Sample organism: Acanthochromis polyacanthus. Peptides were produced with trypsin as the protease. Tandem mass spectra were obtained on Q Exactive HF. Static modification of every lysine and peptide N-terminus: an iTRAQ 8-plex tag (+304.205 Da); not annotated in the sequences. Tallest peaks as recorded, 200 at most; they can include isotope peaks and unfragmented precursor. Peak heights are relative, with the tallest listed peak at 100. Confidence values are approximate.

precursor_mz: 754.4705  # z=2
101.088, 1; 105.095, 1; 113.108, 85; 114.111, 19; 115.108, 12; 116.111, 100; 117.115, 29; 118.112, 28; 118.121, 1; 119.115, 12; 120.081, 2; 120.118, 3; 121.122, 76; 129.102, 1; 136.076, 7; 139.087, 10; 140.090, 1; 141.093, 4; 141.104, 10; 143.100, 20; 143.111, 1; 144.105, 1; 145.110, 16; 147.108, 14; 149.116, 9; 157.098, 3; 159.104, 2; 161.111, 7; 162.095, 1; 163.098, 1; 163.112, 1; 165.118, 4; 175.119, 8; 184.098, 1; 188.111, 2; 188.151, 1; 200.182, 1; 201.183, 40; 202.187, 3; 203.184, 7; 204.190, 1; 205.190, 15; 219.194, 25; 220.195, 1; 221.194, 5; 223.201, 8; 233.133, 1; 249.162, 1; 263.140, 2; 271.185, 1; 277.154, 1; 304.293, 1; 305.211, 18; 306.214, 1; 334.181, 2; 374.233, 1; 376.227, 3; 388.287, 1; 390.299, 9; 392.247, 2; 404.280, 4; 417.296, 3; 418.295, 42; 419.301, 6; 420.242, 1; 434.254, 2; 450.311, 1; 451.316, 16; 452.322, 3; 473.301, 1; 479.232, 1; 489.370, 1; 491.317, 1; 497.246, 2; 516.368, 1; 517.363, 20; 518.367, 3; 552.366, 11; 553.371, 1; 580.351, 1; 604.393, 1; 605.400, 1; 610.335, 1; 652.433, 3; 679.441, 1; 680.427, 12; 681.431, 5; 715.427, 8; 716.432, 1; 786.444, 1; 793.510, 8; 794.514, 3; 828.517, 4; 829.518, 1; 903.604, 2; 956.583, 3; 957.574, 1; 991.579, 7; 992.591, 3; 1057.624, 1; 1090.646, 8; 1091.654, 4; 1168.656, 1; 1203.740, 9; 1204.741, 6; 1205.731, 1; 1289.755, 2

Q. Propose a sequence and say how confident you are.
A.
- IVYLYTK (confidence 0.99)

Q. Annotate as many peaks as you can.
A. 116.111 tag reporter, 113.108 tag reporter, 121.122 tag reporter, 418.295 b1, 117.115 tag reporter, 118.112 tag reporter, 517.363 b2, 114.111 tag reporter, 305.211 whole tag, 451.316 y1, 119.115 tag reporter, 680.427 b3, 115.108 tag reporter, 552.366 y2, 390.299 a1, 793.510 b4, 1090.646 y6, 715.427 y3, 991.579 y5, 136.076 Imm-Y, 419.301 b1 isotope, 681.431 b3 isotope, 1091.654 y6 isotope, 828.517 y4, 956.583 b5, 518.367 b2 isotope, 992.591 y5 isotope, 652.433 a3, 120.118 tag reporter, 452.322 y1 isotope, 794.514 b4 isotope, 489.370 a2, 306.214 whole tag isotope, 716.432 y3 isotope, 118.121 tag reporter, 1057.624 b6, 553.371 y2 isotope, 829.518 y4 isotope

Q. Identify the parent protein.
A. Large ribosomal subunit protein eL34 (A0A3Q1FJC1), residues 30 to 36.

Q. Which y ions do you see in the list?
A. y1, y2, y3, y4, y5 and y6.

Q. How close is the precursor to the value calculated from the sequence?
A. The calculated m/z is 754.4708, so the error is -0.4 ppm.

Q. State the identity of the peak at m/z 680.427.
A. The identity of the m/z 680.427 peak is b3: the first 3 residues (IVY), charge 1+.